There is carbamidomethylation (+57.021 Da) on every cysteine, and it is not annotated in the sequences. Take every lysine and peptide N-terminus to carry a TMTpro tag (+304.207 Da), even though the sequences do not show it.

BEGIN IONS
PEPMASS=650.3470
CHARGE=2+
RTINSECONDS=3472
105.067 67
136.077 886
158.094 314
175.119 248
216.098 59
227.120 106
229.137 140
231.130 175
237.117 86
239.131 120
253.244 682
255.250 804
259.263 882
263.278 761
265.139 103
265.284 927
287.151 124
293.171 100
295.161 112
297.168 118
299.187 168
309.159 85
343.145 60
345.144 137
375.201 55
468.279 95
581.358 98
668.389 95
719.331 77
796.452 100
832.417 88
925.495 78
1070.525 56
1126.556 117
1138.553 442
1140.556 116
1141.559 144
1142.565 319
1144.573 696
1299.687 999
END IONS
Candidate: YLSQEEAR (secure)
Modifications: only the fixed ones
Monoisotopic mass: 1298.6791 Da
Precursor mass error: +0.3 ppm
Matched intensity: 29%
Backbone bonds with an ion: 6 of 7
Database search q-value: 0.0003
From protein: NAD(P)H-hydrate epimerase (Naxe, A0A8C2MZF4)
Species: Cricetulus griseus
Neutral mass: 1298.679 Da
Peaks accounted for:
| m/z | ion |
|---|---|
| 136.077 | imm. Y |
| 158.094 | y1-NH3 |
| 175.119 | y1 |
| 375.201 | y3 |
| 468.279 | b1 |
| 581.358 | b2 |
| 668.389 | b3 |
| 719.331 | y6 |
| 796.452 | b4 |
| 832.417 | y7 |
| 925.495 | b5 |
| 1299.687 | p |

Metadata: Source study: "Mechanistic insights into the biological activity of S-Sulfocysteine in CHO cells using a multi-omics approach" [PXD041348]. Sample origin: Cricetulus griseus. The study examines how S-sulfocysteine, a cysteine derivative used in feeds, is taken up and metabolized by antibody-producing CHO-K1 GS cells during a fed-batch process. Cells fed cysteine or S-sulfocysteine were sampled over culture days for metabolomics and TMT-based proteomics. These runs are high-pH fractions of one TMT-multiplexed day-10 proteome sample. Experimental condition: run type: fraction series; strain: CHO-K1 GS; material: cells; extract: tryptic peptides, high pH reversed-phase fraction; fraction: fraction 1. The digestion used trypsin. These spectra were measured on timsTOF Pro.